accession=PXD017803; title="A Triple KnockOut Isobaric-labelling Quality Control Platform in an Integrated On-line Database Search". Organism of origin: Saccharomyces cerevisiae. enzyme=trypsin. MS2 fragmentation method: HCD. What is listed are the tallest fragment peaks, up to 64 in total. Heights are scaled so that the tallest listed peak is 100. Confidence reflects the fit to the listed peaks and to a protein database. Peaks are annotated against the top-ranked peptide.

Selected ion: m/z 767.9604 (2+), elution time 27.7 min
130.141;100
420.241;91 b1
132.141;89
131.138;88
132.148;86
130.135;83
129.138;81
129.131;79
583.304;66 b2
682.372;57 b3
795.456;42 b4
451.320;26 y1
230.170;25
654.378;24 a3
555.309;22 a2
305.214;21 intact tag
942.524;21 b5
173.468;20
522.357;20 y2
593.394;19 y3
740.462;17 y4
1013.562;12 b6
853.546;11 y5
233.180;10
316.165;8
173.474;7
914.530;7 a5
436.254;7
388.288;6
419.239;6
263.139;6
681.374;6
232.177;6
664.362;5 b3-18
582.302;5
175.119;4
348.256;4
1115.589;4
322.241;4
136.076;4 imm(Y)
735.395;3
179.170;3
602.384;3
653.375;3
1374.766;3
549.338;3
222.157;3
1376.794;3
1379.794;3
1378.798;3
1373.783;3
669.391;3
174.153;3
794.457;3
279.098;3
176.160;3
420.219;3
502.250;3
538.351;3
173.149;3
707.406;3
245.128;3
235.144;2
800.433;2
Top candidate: (+304.21)-DYVLFAAK(+304.21)
Chance of being right: 0.99
Modifications: an iTRAQ 8-plex tag on the N-terminus and an iTRAQ 8-plex tag on K8
Calculated mass: 1533.9016 Da
Mass error: +3.0 ppm
Share of listed intensity explained: 37%
Backbone bonds with an ion: 7 of 7
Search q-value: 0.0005
Protein's organism: Saccharomyces cerevisiae
Order taken from the database: none